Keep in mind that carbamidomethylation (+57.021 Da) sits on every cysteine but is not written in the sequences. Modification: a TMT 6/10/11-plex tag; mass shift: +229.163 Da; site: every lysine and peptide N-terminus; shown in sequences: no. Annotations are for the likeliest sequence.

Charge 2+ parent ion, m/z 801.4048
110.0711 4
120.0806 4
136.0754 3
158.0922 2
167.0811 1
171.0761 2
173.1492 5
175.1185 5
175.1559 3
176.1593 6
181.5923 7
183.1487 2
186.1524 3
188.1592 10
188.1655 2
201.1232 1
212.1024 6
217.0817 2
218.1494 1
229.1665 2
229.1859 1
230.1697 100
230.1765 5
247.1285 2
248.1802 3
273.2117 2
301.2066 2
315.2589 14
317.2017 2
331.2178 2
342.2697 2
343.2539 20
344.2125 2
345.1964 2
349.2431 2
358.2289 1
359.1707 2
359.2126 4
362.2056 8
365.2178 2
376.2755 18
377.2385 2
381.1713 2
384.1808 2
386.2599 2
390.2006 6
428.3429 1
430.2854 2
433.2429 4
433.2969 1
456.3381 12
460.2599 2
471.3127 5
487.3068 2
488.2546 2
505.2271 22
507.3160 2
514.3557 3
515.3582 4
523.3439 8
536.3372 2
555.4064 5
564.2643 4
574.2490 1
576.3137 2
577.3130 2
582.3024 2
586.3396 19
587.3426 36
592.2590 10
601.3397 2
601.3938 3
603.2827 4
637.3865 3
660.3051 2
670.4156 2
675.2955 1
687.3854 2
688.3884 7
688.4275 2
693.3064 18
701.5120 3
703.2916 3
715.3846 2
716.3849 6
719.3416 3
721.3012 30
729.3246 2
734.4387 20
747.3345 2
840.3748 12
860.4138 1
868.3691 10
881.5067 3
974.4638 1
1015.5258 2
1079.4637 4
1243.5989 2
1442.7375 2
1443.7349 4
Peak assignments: 230.1697 [intact tag] | 721.3012 [b4] | 505.2271 [b2] | 734.4387 [y4] | 693.3064 [a4] | 376.2755 [y1] | 840.3748 [a5] | 868.3691 [b5] | 592.2590 [b3] | 523.3439 [y2] | 362.2056 [a1] | 390.2006 [b1] | 564.2643 [a3] | 1079.4637 [b7] | 359.2126 [y4-NH3²⁺] | 120.0806 [F immonium] | 637.3865 [y3] | 703.2916 [b4-H2O] | 881.5067 [y5] | 359.1707 [internal FPN] | 574.2490 [b3-H2O]
Peptide matches:
#1 CDSEFPNFK 99%
Mods: only the fixed ones
Theoretical neutral mass: 1600.7961 Da
Backbone bonds with an ion: 8 of 8
Order not shown by the fragments: none

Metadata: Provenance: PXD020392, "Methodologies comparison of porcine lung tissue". Taxonomy: Sus scrofa domesticus. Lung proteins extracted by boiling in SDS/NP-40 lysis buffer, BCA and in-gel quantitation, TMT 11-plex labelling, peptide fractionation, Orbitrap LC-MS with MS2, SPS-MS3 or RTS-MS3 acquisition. Protease used: trypsin. Instrument: Orbitrap Fusion Lumos, HCD.